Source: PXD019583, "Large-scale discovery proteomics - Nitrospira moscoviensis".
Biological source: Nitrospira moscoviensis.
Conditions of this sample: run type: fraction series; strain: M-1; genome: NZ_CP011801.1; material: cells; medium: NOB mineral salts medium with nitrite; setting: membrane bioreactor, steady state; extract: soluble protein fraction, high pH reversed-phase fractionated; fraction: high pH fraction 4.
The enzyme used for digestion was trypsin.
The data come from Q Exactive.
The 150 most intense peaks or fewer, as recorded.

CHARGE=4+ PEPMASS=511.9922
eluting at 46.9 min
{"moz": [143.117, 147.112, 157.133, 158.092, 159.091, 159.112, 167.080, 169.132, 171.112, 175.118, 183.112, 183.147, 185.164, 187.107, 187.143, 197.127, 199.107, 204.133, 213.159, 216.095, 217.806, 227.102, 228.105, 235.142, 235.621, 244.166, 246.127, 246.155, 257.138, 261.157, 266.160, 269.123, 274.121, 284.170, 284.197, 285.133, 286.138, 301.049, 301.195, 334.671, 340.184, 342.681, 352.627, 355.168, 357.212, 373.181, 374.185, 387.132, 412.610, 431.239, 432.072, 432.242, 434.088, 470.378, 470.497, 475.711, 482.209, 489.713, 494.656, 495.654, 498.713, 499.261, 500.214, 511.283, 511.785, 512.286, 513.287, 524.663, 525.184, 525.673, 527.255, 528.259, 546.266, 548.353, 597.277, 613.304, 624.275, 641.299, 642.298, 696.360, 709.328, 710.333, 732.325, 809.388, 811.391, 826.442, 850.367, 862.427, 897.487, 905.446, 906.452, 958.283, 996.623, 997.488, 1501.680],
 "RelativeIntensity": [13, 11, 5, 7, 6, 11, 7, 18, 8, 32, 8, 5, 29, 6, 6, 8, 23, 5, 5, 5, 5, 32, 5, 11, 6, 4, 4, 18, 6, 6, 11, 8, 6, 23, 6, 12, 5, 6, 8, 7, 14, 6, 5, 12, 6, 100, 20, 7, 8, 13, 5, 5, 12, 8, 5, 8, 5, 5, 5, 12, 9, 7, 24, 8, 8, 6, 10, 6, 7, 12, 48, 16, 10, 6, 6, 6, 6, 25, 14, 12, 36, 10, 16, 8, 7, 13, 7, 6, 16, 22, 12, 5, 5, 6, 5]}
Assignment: RTDPGNPELC(cam)PVYDFHK
Confidence in the match: near certain, 99%
Elemental formula: C90H133N25O28S; Monoisotopic mass: 2043.9473 Da; Matched intensity: 43%; Bonds covered: 10 of 16; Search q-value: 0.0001; Protein's organism: Nitrospira moscoviensis; Stretches of unproven order: R1-D3, P7-C10, P11-V12
Fragment annotation:
ion	m/z
y1	147.112
b4^2+	235.621
y2-H2O	266.160
PGN internal	269.123
y2	284.170
PEL internal	340.184
y5^2+	355.168
b3	373.181
b3 13C	374.185
y3	431.239
y3 13C	432.242
a5	499.261
PELC(cam) internal	500.214
b5	527.255
b5 13C	528.259
y4	546.266
a6	613.304
b6-NH3	624.275
b6	641.299
b6 13C	642.298
y5	709.328
y5 13C	710.333
b8-NH3	850.367
y7	905.446
y7 13C	906.452
y12-NH3	1501.680